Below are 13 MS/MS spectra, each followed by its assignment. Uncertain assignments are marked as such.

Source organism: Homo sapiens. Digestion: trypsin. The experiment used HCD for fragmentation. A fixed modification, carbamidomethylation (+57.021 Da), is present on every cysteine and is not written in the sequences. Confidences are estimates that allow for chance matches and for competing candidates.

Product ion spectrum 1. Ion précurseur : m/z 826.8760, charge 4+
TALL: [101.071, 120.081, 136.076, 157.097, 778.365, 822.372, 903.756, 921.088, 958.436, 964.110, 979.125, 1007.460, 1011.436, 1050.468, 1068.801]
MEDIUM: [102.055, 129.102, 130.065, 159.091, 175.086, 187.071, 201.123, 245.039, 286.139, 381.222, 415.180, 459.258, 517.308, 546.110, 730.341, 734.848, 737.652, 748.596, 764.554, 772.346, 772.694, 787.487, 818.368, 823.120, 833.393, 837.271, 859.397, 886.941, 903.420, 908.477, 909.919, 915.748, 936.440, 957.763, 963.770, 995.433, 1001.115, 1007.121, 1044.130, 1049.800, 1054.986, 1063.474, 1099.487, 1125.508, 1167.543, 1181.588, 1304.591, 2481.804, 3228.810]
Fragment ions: 517.308: y4+ | 908.477: y7+ | 1181.588: y9+ | 886.941: y14++ | 1167.543: y19++ | 964.110: y24+++ | 1007.121: y25+++ | 157.097: b2+ | 286.139: b3+ | 415.180: b4+ | 737.652: b20+++ | 1044.130: b27+++ | 1050.468: b10-H2O+ | 129.102: a2+ | 822.372: parent-H2O++++ | 101.071: Q immonium | 102.055: E immonium | 136.076: Y immonium | 159.091: W immonium
First choice: VGEEQGQENPPDHDPIHDQ[Deamidated]SWYLDQTLR [good]
Modified residues: deamidation on Q19
Calculated monoisotopic mass: 3303.4705 Da

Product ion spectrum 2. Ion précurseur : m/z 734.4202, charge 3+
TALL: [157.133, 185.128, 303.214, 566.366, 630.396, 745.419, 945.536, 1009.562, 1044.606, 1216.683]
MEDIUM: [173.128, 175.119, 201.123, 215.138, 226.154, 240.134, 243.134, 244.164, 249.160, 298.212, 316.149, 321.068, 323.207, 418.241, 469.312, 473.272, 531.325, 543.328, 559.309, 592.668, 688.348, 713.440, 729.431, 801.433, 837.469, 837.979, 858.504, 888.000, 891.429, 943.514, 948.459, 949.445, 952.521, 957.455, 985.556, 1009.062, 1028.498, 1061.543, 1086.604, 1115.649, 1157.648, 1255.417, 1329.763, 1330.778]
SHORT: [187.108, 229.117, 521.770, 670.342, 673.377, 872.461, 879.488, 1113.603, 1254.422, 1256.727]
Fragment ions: 175.119: y1+ | 303.214: y2+ | 418.241: y3+ | 531.325: y4+ | 630.396: y5+ | 745.419: y6+ | 858.504: y7+ | 945.536: y8+ | 473.272: y8++ | 1044.606: y9+ | 1115.649: y10+ | 1216.683: y11+ | 1329.763: y12+ | 729.431: y13++ | 837.469: y15++ | 888.000: y16++ | 952.521: y17++ | 1009.062: y18++ | 185.128: b2+ | 298.212: b3+ | 985.556: b9+ | 1086.604: b10+ | 1157.648: b11+ | 879.488: y16-NH3++ | 943.514: y17-H2O++ | 157.133: a2+ | 173.128: int(SL-CO) | 187.108: int(VS) | 201.123: int(SL) | 215.138: int(IT) | 229.117: int(LD) | 243.134: int(LE) | 316.149: int(SLD) | 1009.562: y18++ iso1
First choice: ALLETSEKITAVSLDVLDKR [firm]
Modified residues: none
Calculated monoisotopic mass: 2200.2315 Da

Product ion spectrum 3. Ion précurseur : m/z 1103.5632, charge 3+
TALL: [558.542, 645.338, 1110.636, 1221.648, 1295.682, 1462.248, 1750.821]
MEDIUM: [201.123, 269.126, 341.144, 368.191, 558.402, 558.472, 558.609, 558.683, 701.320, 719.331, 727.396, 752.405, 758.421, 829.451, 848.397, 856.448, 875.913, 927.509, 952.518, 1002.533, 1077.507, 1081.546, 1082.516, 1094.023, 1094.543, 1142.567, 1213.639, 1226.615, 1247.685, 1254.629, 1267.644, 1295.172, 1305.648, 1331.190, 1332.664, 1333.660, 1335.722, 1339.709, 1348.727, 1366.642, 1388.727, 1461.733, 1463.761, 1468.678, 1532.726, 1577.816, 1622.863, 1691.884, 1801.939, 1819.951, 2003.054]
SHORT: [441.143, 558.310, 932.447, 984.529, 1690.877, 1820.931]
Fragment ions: 645.338: y5+ | 758.421: y6+ | 829.451: y7+ | 1110.636: y10+ | 1247.685: y11+ | 1348.727: y12+ | 1463.761: y13+ | 1577.816: y14+ | 1690.877: y15+ | 2003.054: y18+ | 1221.648: y22++ | 1295.172: y23++ | 1461.733: y26++ | 719.331: b8+ | 1801.939: y16-NH3+ | 269.126: b4-H2O+ | 368.191: b5-H2O+ | 701.320: b8-H2O+ | 848.397: b9-H2O+ | 341.144: int(PDQ) | 1295.682: y23++ iso1 | 1691.884: y15+ iso1
First choice: GAGTVFDAFPDQVAIQLNDTHPALAIPELMR as its M+1 isotope [good]
Modified residues: none
Calculated monoisotopic mass: 3306.6707 Da

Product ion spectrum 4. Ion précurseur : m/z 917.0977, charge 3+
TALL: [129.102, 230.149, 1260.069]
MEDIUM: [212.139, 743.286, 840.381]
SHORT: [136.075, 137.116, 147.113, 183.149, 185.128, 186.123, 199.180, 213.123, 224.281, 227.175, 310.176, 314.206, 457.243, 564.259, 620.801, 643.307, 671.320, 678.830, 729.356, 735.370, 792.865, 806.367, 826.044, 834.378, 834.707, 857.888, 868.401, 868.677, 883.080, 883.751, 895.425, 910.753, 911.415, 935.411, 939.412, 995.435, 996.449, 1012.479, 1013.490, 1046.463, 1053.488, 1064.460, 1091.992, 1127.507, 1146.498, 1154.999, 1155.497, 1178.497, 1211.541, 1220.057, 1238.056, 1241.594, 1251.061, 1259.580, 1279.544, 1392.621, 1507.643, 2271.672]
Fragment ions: 147.113: y1+ | 310.176: y2+ | 457.243: y3+ | 643.307: y5+ | 806.367: y6+ | 935.411: y7+ | 1064.460: y8+ | 1154.999: y18++ | 1211.541: y19++ | 1260.069: y20++ | 230.149: b2+ | 1220.057: b20++ | 129.102: y1-H2O+ | 1046.463: y8-H2O+ | 1146.498: y18-NH3++ | 1251.061: y20-H2O++ | 212.139: b2-H2O+ | 213.123: b2-NH3+ | 136.075: Y immonium | 1155.497: y18++ iso1
First choice: TKPIWTRNTEDITQEEYGEFYK as its M+1 isotope [fair] or TKPIWTRN[Deamidated]TEDITQEEYGEFYK [speculative] or TKPIWTRNTEDITQ[Deamidated]EEYGEFYK [speculative]

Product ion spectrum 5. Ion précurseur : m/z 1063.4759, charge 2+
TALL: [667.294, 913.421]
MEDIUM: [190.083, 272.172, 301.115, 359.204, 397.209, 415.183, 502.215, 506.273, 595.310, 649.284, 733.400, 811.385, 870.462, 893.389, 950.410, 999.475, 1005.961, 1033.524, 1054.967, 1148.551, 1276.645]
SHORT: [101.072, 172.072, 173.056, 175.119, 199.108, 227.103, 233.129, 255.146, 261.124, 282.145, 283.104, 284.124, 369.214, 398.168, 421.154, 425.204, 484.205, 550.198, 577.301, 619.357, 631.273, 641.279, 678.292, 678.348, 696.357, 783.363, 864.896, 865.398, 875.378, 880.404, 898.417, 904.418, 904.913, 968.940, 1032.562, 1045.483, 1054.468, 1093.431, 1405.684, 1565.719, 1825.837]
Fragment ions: 175.119: y1+ | 272.172: y2+ | 359.204: y3+ | 506.273: y4+ | 619.357: y5+ | 733.400: y6+ | 870.462: y7+ | 1033.524: y8+ | 1148.551: y9+ | 1276.645: y10+ | 1405.684: y11+ | 1565.719: y12+ | 783.363: y12++ | 864.896: y13++ | 1825.837: y14+ | 913.421: y14++ | 1005.961: y16++ | 173.056: b2+ | 301.115: b3+ | 398.168: b4+ | 1093.431: b9+ | 255.146: y2-NH3+ | 904.418: y14-H2O++ | 904.913: y14-NH3++ | 968.940: y15-NH3++ | 283.104: b3-H2O+ | 875.378: b14-H2O++ | 1054.468: parent-H2O++ | 1054.967: parent-NH3++ | 233.129: int(PY-CO) | 261.124: int(PY) | 421.154: int(PYC) | 550.198: int(PYCE) | 678.292: int(PYCEK) | 101.072: Q immonium | 865.398: y13++ iso1
First choice: DGQPYCEKDYHNLFSPR [firm]
Modified residues: only the fixed ones
Calculated monoisotopic mass: 2124.9323 Da

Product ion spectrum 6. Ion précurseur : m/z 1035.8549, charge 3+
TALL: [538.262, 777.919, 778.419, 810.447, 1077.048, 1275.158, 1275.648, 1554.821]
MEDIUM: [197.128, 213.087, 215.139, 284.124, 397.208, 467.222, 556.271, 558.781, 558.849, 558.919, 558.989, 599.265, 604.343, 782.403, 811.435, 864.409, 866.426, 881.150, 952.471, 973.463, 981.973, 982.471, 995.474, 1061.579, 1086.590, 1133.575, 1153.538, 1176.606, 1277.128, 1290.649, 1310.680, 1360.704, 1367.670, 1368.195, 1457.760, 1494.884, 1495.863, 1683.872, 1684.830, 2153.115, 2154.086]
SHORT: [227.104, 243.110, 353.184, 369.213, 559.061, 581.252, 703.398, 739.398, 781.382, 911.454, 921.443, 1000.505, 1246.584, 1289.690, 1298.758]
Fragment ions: 604.343: y5+ | 703.398: y6+ | 1061.579: y9+ | 1176.606: y10+ | 1289.690: y11+ | 1360.704: y12+ | 1457.760: y13+ | 1554.821: y14+ | 777.919: y14++ | 1683.872: y15+ | 2153.115: y20+ | 1077.048: y20++ | 1133.575: y21++ | 1275.158: y24++ | 1310.680: y25++ | 1367.670: y26++ | 556.271: b5+ | 952.471: b9+ | 353.184: b3-H2O+ | 467.222: b4-H2O+ | 538.262: b5-H2O+ | 215.139: a2+ | 213.087: int(PD) | 227.104: int(PE) | 243.110: int(QN) | 284.124: int(APD) | 397.208: int(PDAI) | 599.265: int(PESGVE) | 778.419: y14++ iso1 | 1275.648: y24++ iso1
First choice: ELQNAPDAIPESGVEPPALDTAWVEATRK as its M+1 isotope [good]
Modified residues: none
Calculated monoisotopic mass: 3103.5462 Da

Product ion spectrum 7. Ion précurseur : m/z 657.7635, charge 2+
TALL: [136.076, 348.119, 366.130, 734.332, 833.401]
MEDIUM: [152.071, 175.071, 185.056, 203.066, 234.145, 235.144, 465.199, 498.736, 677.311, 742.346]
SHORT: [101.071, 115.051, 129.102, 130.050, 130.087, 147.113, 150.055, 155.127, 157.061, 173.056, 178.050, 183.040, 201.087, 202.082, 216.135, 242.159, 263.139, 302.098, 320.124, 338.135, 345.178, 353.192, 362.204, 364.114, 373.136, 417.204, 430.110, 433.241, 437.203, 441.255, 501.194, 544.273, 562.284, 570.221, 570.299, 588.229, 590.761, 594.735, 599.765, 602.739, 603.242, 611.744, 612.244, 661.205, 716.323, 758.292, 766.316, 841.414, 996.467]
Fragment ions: 147.113: y1+ | 234.145: y2+ | 362.204: y3+ | 433.241: y4+ | 562.284: y5+ | 677.311: y6+ | 734.332: y7+ | 833.401: y8+ | 417.204: y8++ | 996.467: y9+ | 498.736: y9++ | 129.102: y1-H2O+ | 130.087: y1-NH3+ | 216.135: y2-H2O+ | 345.178: y3-NH3+ | 544.273: y5-H2O+ | 716.323: y7-H2O+ | 173.056: int(GD) | 201.087: int(EA) | 235.144: int(YV-CO) | 263.139: int(YV) | 302.098: int(GDE) | 373.136: int(GDEA) | 101.071: Q immonium | 136.076: Y immonium
First choice: [Carbamyl]-DCYVGDEAQSK [good]
Modified residues: carbamylation on the N-terminus
Calculated monoisotopic mass: 1313.5194 Da

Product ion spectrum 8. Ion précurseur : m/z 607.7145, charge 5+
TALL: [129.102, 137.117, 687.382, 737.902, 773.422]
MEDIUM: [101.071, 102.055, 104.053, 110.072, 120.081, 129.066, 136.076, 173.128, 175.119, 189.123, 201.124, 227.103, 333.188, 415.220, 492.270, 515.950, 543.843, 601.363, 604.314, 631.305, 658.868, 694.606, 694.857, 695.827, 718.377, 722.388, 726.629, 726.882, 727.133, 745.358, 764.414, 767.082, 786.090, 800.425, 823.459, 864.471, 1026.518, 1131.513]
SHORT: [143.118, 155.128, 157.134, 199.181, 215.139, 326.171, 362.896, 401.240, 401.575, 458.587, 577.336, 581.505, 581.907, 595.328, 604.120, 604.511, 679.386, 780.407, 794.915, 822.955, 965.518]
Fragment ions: 175.119: y1+ | 333.188: y3+ | 543.843: y9++ | 362.896: y9+++ | 401.240: y10+++ | 658.868: y11++ | 687.382: y12++ | 458.587: y12+++ | 737.902: y13++ | 492.270: y13+++ | 773.422: y14++ | 515.950: y14+++ | 822.955: y15++ | 581.505: y25^5 | 631.305: b10++ | 695.827: b11++ | 745.358: b12++ | 764.414: y14-H2O++ | 604.314: parent-NH3^5 | 102.055: E immonium | 104.053: M immonium | 136.076: Y immonium | 401.575: y10+++ iso1 | 604.511: parent-NH3^5 iso1 | 823.459: y15++ iso1
First choice: MKGDYYRYLAEVATGDDKKRIIDSAR [good]
Modified residues: none
Calculated monoisotopic mass: 3033.5342 Da

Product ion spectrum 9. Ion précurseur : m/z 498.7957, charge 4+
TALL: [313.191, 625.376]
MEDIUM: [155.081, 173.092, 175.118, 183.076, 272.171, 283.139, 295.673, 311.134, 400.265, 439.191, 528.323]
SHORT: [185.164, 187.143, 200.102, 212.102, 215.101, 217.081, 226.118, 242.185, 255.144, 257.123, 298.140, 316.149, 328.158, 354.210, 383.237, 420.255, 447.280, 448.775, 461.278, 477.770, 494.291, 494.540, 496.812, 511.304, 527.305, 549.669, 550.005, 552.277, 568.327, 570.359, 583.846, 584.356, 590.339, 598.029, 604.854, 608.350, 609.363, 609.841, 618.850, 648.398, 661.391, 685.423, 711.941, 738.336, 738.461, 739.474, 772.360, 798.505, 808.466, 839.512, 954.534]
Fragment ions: 175.118: y1+ | 272.171: y2+ | 400.265: y3+ | 528.323: y4+ | 625.376: y5+ | 313.191: y5++ | 738.461: y6+ | 839.512: y7+ | 420.255: y7++ | 954.534: y8+ | 477.770: y8++ | 527.305: y9++ | 583.846: y10++ | 711.941: y12++ | 598.029: y16+++ | 448.775: y16++++ | 255.144: y2-NH3+ | 383.237: y3-NH3+ | 608.350: y5-NH3+ | 183.076: b2-H2O+ | 311.134: b4-H2O+ | 439.191: b5-H2O+ | 552.277: b6-H2O+ | 808.466: b8-H2O+ | 461.278: b9-H2O++ | 568.327: b11-H2O++ | 618.850: b12-H2O++ | 173.092: a2+ | 494.291: parent-H2O++++ | 494.540: parent-NH3++++ | 200.102: int(AQ) | 215.101: int(VD) | 217.081: int(DT) | 226.118: int(PQ) | 242.185: int(LK) | 257.123: int(GAQ) | 298.140: int(VDT-H2O) | 316.149: int(VDT) | 328.158: int(AGAQ) | 354.210: int(PQK)
First choice: EAGAQLKKLVDTLPQKPR [firm]
Modified residues: none
Calculated monoisotopic mass: 1991.1528 Da

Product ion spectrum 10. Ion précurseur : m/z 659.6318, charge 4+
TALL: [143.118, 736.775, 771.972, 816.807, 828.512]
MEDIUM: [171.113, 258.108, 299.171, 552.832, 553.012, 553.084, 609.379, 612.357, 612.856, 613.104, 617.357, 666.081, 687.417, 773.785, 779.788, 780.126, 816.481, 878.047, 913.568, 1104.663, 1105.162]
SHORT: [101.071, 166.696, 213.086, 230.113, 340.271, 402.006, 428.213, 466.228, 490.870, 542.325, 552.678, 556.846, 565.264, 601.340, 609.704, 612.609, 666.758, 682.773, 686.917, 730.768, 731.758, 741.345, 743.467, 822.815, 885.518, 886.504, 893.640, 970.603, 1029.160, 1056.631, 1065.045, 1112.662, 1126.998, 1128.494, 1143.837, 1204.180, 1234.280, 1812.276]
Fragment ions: 542.325: y5+ | 885.518: y9+ | 556.846: y11++ | 686.917: y13++ | 743.467: y14++ | 771.972: y15++ | 828.512: y16++ | 552.678: y16+++ | 878.047: y17++ | 913.568: y18++ | 609.379: y18+++ | 666.081: y20+++ | 1104.663: y22++ | 736.775: y22+++ | 779.788: y23+++ | 171.113: b2+ | 299.171: b3+ | 428.213: b4+ | 143.118: a2+ | 213.086: int(PD) | 230.113: int(QQ[Deamidated]-CO) | 258.108: int(QQ[Deamidated]) | 101.071: Q immonium | 687.417: y13++ iso1 | 780.126: y23+++ iso1 | 1105.162: y22++ iso1
First choice: AVQQ[Deamidated]PDGLAVLGIFLKVGSAKPGLQK [good]
Modified residues: deamidation on Q4
Calculated monoisotopic mass: 2634.5109 Da

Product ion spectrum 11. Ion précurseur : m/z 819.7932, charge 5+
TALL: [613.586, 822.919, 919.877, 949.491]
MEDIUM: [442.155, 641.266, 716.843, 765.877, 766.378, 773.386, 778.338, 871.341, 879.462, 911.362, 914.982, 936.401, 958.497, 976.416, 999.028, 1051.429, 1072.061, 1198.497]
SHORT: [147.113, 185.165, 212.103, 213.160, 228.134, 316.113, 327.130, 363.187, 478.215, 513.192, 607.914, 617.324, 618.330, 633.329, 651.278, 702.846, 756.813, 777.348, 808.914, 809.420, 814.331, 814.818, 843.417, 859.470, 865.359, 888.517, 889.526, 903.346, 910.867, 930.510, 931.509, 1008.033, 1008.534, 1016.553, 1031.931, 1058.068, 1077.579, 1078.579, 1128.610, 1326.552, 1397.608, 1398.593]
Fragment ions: 147.113: y1+ | 363.187: y3+ | 478.215: y4+ | 778.338: y6+ | 865.359: y7+ | 936.401: y8+ | 1051.429: y9+ | 1198.497: y10+ | 1326.552: y11+ | 1397.608: y12+ | 756.813: y13++ | 814.331: y14++ | 871.341: y15++ | 919.877: y16++ | 613.586: y16+++ | 976.416: y17++ | 651.278: y17+++ | 213.160: b2+ | 716.843: b13++ | 773.386: b14++ | 822.919: b15++ | 879.462: b16++ | 914.982: b17++ | 958.497: b18++ | 1008.033: b19++ | 1072.061: b20++ | 1128.610: b21++ | 910.867: y16-H2O++ | 911.362: y16-NH3++ | 1031.931: y18-NH3++ | 949.491: b18-H2O++ | 999.028: b19-H2O++ | 185.165: a2+ | 212.103: int(PN) | 228.134: int(VQ) | 327.130: int(PND) | 442.155: int(PNDD) | 513.192: int(PNDDA) | 1008.534: b19++ iso1
First choice: LVLGTHTSDEQNHLVIASVQLPNDDAQFDASHYDSEK as its M+1 isotope [good]
Modified residues: none
Calculated monoisotopic mass: 4092.9301 Da

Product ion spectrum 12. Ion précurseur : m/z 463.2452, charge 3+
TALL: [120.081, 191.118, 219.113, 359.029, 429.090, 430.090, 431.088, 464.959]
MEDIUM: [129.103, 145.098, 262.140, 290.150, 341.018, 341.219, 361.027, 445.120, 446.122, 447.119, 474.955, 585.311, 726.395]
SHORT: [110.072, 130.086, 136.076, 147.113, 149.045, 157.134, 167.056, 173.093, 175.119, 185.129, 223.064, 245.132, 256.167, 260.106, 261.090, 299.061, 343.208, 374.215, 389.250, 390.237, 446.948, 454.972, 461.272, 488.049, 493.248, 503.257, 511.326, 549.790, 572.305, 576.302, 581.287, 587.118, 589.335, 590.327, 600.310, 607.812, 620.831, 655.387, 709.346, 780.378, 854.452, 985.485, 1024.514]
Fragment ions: 147.113: y1+ | 262.140: y2+ | 390.237: y3+ | 461.272: y4+ | 589.335: y5+ | 726.395: y6+ | 854.452: y7+ | 985.485: y8+ | 493.248: y8++ | 549.790: y9++ | 585.311: y10++ | 620.831: y11++ | 219.113: b2+ | 290.150: b3+ | 129.103: y1-H2O+ | 130.086: y1-NH3+ | 572.305: y5-NH3+ | 576.302: y10-H2O++ | 191.118: a2+ | 256.167: int(AAL) | 110.072: H immonium | 120.081: F immonium
First choice: FAALMQHQAKDK [firm]
Modified residues: none
Calculated monoisotopic mass: 1386.7078 Da

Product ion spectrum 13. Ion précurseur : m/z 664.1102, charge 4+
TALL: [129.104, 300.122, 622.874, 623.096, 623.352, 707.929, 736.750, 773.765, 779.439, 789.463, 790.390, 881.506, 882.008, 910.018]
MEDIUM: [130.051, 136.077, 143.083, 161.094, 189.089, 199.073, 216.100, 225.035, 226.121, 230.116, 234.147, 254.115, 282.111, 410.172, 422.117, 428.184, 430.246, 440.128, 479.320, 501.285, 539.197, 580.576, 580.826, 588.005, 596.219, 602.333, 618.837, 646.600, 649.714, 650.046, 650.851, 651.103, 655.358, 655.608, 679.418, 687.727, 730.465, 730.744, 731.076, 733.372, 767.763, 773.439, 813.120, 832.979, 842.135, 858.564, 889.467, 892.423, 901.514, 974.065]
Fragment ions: 234.147: y2+ | 730.465: y6+ | 858.564: y7+ | 479.320: y8++ | 622.874: y11++ | 679.418: y12++ | 707.929: y13++ | 789.463: y14++ | 832.979: y15++ | 881.506: y16++ | 588.005: y16+++ | 910.018: y17++ | 974.065: y18++ | 649.714: y18+++ | 687.727: y19+++ | 736.750: y20+++ | 779.439: y21+++ | 813.120: y22+++ | 842.135: y23+++ | 130.051: b1+ | 892.423: b8+ | 129.104: y1-H2O+ | 199.073: b2-H2O+ | 300.122: b3-H2O+ | 428.184: b4-H2O+ | 189.089: a2+ | 230.116: int(TQ) | 136.077: Y immonium | 650.046: y18+++ iso1 | 882.008: y16++ iso1
First choice: [Acetyl]-SSTQFNKGPSYGLSAEVKNRLLSK [firm]
Modified residues: acetylation on the N-terminus
Calculated monoisotopic mass: 2652.3871 Da